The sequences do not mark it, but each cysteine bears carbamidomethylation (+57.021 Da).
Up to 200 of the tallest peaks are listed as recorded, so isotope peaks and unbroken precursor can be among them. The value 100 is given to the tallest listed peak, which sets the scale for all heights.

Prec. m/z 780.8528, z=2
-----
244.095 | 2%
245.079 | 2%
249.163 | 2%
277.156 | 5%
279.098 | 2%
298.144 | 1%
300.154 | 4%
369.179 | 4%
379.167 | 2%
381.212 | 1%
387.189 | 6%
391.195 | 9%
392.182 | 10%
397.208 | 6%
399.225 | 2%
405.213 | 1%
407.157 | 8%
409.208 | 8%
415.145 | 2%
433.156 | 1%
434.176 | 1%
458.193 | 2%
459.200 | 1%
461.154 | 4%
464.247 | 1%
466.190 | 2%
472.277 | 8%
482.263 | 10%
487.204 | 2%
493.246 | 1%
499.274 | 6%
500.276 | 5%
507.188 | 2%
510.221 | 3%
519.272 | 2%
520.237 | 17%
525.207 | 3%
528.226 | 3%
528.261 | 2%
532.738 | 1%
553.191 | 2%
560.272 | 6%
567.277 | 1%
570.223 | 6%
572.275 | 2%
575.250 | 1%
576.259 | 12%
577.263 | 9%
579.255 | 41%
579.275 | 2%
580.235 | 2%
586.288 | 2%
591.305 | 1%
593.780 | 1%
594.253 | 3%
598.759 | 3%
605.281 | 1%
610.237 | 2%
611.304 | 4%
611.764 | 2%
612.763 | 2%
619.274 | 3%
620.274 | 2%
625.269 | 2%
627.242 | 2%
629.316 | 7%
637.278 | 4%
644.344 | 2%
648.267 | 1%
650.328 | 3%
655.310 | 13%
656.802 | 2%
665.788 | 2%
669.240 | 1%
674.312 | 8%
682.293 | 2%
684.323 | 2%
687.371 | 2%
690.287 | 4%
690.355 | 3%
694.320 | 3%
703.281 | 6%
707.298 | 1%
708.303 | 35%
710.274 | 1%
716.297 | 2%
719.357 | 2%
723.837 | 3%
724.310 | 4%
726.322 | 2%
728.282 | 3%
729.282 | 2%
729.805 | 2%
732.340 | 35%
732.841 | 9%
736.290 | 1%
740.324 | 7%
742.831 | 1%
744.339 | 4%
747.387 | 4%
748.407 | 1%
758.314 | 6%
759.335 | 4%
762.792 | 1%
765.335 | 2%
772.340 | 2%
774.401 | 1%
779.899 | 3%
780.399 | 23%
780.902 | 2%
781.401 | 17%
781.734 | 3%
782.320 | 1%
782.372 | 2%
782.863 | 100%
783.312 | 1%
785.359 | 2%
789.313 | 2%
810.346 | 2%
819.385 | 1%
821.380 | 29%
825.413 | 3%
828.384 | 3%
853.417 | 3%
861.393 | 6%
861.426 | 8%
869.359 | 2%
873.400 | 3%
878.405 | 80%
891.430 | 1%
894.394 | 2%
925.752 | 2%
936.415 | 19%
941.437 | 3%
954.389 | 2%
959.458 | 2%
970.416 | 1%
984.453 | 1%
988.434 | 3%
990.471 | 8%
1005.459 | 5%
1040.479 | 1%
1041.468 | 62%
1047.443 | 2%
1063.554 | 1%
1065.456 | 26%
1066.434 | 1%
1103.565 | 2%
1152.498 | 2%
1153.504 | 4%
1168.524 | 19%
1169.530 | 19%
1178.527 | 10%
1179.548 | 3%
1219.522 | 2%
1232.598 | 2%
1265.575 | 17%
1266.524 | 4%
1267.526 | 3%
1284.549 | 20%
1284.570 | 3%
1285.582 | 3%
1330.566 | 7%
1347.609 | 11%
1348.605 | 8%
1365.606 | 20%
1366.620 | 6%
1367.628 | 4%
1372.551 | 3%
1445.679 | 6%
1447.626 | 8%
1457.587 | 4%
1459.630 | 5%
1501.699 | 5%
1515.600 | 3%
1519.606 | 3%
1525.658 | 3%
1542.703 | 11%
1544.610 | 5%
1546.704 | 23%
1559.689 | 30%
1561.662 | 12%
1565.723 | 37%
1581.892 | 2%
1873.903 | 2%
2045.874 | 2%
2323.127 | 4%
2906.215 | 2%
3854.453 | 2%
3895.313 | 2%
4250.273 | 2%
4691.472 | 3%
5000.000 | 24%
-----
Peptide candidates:
#1 LYDQYGLNGM[+15.9949]QSR (probable)
PTMs: oxidation on M10 | Calculated mass: 1559.7038 Da | Error: -8.2 ppm | Matched intensity: 26% | Cleavages seen: 8 of 12 | Precursor neutral mass: 1559.691 Da | Stretches of unproven order: G9-R13
Matched peaks:
a2: 249.16
b2: 277.16
b3: 392.18
internal YDQ: 407.16
b4: 520.24
y5-H2O: 576.26
y5-H2O isotope: 577.26
y5: 594.25
y6-H2O: 690.29
y6: 708.30
y12++: 724.31
b6: 740.32
precursor-NH3++: 772.34
y7: 821.38
a7: 825.41
b7: 853.42
y8-NH3: 861.39
y8: 878.41
y9: 1041.47
y10-NH3: 1152.50
b10-H2O: 1153.50
y11-H2O: 1266.52
y11-H2O isotope: 1267.53
y11: 1284.57
y11 isotope: 1285.58
y12: 1447.63

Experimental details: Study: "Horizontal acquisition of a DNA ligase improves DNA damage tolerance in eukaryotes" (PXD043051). The analysed material came from Adineta vaga. Sample details: material: whole animal soluble protein extract. The proteins had been digested by trypsin. Tandem mass spectra were obtained on timsTOF Pro.